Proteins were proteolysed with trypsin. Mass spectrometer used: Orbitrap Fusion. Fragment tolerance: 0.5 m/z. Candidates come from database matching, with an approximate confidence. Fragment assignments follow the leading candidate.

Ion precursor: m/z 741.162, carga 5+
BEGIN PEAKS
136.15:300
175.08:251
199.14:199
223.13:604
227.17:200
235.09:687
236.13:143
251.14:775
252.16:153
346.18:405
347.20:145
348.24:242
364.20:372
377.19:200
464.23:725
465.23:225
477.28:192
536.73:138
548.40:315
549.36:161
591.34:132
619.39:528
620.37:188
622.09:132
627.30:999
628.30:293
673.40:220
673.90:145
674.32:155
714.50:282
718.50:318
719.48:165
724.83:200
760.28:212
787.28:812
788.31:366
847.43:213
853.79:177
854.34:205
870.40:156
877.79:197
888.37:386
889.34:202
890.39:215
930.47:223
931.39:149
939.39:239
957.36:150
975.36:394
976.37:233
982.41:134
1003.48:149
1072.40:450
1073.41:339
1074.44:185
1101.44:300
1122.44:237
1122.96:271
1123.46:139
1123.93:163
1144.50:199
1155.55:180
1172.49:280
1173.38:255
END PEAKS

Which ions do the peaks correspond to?
Y immonium 136.15, y1 175.08, a2 223.13, b2 251.14, b3-H2O 346.18, b3 364.20, y3 377.19, y4 464.23, y4 isotope 465.23, b4 477.28, y9++ 536.73, b5 548.40, a6 591.34, b6 619.39, b6 isotope 620.37, y5 627.30, y5 isotope 628.30, b12++ 673.40, b7 718.50, b7 isotope 719.48, y6 787.28, y6 isotope 788.31, b8 847.43, y7-H2O or b16++ 870.40, y7 888.37, y7 isotope 889.34, b9-H2O 930.47, b9-H2O isotope 931.39, y8-H2O 957.36, y8 975.36, y8 isotope 976.37, y9 1072.40, y9 isotope 1073.41, y20++ 1122.96

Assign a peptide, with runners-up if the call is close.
{"HLILAAVETYPHLPIAMHQDHGNAPSTC[+57.0215]YSAMR": "secure, 99%"}

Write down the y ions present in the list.
y1, y3, y4, y5, y6, y7, y8, y9 and y20.

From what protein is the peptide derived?
Fructose-1,6-bisphosphate aldolase (Tery_4099, Q10XB7), residues 64 to 96.